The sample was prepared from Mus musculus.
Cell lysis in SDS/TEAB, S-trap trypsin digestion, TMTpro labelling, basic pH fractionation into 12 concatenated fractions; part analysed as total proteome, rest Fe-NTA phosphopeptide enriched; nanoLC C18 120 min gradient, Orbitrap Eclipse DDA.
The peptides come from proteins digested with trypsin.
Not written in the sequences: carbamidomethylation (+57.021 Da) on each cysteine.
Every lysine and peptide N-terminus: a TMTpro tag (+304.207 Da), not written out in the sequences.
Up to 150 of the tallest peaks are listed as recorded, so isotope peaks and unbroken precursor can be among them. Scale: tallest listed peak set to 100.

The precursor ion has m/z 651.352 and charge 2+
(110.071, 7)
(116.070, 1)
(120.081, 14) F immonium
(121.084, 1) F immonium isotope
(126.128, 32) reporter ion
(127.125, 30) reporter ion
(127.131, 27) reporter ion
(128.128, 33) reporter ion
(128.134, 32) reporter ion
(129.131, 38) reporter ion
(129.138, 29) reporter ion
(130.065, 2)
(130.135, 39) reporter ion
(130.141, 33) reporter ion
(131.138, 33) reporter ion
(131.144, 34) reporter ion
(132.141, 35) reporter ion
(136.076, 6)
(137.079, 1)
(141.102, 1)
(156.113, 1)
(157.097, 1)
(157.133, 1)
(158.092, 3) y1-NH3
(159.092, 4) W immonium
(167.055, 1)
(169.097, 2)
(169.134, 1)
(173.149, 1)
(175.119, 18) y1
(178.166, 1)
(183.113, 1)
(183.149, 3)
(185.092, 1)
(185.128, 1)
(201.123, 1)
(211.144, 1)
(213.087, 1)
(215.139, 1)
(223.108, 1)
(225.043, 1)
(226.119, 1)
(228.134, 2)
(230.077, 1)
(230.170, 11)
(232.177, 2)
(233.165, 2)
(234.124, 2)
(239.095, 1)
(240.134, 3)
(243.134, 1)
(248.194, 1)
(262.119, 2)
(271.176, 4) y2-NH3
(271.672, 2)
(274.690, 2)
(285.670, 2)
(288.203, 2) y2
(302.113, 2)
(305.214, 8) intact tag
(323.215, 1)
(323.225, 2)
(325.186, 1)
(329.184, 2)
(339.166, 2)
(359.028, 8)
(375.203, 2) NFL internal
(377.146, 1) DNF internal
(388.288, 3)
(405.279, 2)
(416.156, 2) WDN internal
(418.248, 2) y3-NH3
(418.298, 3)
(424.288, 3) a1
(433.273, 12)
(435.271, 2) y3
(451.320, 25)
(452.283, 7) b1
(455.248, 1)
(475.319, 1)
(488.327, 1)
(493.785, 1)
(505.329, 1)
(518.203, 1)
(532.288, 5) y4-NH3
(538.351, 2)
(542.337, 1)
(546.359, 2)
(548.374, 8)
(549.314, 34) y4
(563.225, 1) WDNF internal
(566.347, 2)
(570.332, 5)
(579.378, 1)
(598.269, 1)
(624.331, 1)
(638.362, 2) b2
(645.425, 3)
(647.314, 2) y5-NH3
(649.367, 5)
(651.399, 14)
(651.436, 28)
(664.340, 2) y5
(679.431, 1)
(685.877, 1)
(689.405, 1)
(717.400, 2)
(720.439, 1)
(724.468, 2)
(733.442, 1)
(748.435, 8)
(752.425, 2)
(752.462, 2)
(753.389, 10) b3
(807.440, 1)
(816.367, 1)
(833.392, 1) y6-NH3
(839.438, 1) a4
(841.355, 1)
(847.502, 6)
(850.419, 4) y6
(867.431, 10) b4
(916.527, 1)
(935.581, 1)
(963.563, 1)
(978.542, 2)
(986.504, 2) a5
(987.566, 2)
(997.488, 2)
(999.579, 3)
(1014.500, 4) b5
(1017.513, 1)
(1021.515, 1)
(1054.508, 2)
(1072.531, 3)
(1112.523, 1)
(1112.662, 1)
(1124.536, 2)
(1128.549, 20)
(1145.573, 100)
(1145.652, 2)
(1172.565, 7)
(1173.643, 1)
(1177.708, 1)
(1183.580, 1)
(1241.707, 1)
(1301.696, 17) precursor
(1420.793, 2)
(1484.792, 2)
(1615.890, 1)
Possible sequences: {"FWDNFLR": 0.99}
Chemical formula: C57[13C]7H89N13[15N]2O14 | Monoisotopic mass: 1300.6889 Da | Backbone bonds with an ion: 6 of 6 | From protein: NADH dehydrogenase [ubiquinone] 1 beta subcomplex subunit 6 (Ndufb6, Q3UIU2) | Taxon: Mus musculus | Residues the ladder does not order: none